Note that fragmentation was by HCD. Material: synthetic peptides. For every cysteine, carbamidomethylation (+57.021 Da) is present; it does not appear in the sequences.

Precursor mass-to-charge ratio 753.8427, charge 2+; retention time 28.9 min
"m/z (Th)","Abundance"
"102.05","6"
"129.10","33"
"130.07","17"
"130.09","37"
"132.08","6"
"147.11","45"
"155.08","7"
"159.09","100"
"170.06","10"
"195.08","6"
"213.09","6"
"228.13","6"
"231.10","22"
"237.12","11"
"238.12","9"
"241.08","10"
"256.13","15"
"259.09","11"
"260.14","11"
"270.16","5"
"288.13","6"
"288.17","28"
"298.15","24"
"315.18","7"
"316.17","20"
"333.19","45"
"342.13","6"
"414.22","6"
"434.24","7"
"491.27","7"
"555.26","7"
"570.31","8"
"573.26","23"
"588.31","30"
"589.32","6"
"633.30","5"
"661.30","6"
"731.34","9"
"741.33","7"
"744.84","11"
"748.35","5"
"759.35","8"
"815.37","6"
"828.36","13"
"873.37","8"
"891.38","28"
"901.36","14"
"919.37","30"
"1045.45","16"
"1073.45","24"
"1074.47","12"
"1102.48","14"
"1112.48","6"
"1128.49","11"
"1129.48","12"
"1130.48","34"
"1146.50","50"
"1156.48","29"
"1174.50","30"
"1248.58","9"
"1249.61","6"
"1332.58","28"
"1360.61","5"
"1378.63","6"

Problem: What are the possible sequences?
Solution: EETGRWCPGTWK
Confidence: 0.99

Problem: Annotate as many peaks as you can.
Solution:
- 147.11: y1
- 333.19: y2
- 434.24: y3
- 491.27: y4
- 588.31: y5
- 748.35: y6
- 1248.58: y10
- 259.09: b2
- 573.26: b5
- 759.35: b6
- 919.37: b7
- 1073.45: b9
- 1174.50: b10
- 129.10: y1-H2O
- 130.09: y1-NH3
- 315.18: y2-H2O
- 316.17: y2-NH3
- 570.31: y5-H2O
- 1360.61: y11-NH3
- 241.08: b2-H2O
- 342.13: b3-H2O
- 555.26: b5-H2O
- 741.33: b6-H2O
- 901.36: b7-H2O
- 1156.48: b10-H2O
- 102.05: a1
- 231.10: a2
- 731.34: a6
- 891.38: a7
- 1045.45: a9
- 1146.50: a10
- 744.84: prec-H2O 2+
- 155.08: internal PG
- 238.12: internal PGT-H2O
- 256.13: internal PGT
- 260.14: internal TW-CO
- 288.13: internal TW
- 159.09: imm(W)

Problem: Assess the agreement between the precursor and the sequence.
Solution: The error is -0.9 ppm, given a calculated m/z of 753.8434.

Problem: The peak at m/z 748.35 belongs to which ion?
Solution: m/z 748.35 represents y6, namely the last 6 residues (CPGTWK), charge 1+.